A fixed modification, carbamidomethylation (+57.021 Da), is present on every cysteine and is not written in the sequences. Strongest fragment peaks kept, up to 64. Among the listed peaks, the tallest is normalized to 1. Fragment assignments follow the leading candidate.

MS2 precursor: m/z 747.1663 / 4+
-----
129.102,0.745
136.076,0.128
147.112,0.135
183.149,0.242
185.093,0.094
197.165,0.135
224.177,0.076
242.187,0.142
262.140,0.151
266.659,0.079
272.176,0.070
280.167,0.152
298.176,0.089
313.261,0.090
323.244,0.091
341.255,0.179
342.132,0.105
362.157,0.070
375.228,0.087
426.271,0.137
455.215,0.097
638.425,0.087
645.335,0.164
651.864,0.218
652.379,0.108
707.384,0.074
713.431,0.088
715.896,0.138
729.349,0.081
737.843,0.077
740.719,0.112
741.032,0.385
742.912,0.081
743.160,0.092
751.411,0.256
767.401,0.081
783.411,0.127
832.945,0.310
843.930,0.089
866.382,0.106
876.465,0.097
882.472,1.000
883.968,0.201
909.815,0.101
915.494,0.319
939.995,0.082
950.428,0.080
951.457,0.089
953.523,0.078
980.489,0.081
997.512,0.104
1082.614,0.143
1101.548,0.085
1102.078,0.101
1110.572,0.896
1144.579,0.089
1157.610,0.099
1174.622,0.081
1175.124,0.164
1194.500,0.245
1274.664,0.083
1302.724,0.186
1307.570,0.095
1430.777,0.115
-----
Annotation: 147.112 y1 +K, 262.140 y2 +D, 375.228 y3 +I, 713.431 y6 +PQL, 1082.614 y10, 1302.724 y12 +GY, 651.864 y12^2, 1430.777 y13 +Q, 715.896 y13^2, 751.411 y14^2 +A, 832.945 y15^2 +Y, 939.995 y17^2 +LT, 997.512 y18^2 +D, 1110.572 y20^2 +PE, 740.719 y20^3, 1174.622 y21^2 +K, 783.411 y21^3, 1274.664 y23^2 +SI, 882.472 y24^3 +P, 915.494 y25^3 +V, 242.187 b2 +KI, 341.255 b3 +V, 638.425 b6 +PSI, 742.912 b13^2, 129.102 y1-18, 707.384 y13-17^2, 1101.548 y20-18^2, 224.177 b2-18, 323.244 b3-18, 652.379 b12-18^2, 313.261 a3, 185.093 internal PS, 280.167 internal PSI-18, 298.176 internal PSI, 342.132 internal PED, 426.271 internal PSIK, 455.215 internal PEDL, 136.076 immonium Y, 1175.124 y21^2 isotope
Interpretation: KIVPSIKPEDLTYAQGYGGVRPQLIDK (99%)
Mass error: +0.9 ppm | Backbone bonds with an ion: 16 of 26 | Protein match: FAD Malate-dehydrogenase (MDH-FAD) (TGME49_288500, S8GHC9) | Residues: 456-482 | Measured neutral mass: 2984.636 Da | Order not fixed by the main ion series: K1-I2, S5-I6, P8-E9, L11-T12, G16-Y17, G18-R21, P22-L24

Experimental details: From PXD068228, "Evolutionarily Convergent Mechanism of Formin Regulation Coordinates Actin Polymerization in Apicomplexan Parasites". Origin (species): Toxoplasma gondii ME49. Experimental condition: strain: ME49; extract: in-gel tryptic digest. The enzyme used for digestion was trypsin. Recorded on Orbitrap Eclipse.